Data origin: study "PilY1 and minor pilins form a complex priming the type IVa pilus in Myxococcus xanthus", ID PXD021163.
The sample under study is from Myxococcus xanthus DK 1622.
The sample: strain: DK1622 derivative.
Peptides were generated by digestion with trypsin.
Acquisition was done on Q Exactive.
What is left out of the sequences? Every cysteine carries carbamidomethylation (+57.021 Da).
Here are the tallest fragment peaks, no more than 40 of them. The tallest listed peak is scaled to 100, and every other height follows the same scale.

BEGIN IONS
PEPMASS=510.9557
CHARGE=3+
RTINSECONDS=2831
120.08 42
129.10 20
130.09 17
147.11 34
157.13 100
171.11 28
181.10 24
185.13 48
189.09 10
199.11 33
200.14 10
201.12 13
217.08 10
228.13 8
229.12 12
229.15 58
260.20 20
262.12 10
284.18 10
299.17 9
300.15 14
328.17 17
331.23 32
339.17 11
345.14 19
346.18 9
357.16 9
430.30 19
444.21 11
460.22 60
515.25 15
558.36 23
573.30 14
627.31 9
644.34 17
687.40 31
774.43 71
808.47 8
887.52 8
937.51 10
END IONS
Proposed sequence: LAPTFNISEQVALK - 0.99
Modifications: none | Mass error: -0.0 ppm | Share of listed intensity explained: 84% | Protein's organism: Myxococcus xanthus | Measured neutral mass: 1529.845 Da | Order taken from the database: L1-A2, P3-N6
Peak labels: [(120.08, "immonium F"), (129.10, "y1-H2O"), (130.09, "y1-NH3"), (147.11, "y1"), (157.13, "a2"), (171.11, "internal VA"), (181.10, "internal PT-H2O"), (185.13, "b2"), (189.09, "internal SE-CO"), (199.11, "internal PT"), (200.14, "internal NI-CO"), (201.12, "internal IS"), (217.08, "internal SE"), (228.13, "internal NI"), (260.20, "y2"), (262.12, "internal FN"), (299.17, "internal QVA"), (328.17, "internal PTF-H2O"), (331.23, "y3"), (345.14, "internal SEQ"), (346.18, "internal PTF"), (430.30, "y4"), (444.21, "internal NISE"), (460.22, "internal PTFN"), (558.36, "y5"), (573.30, "internal PTFNI"), (627.31, "b6-NH3"), (644.34, "b6"), (687.40, "y6"), (774.43, "y7"), (887.52, "y8")]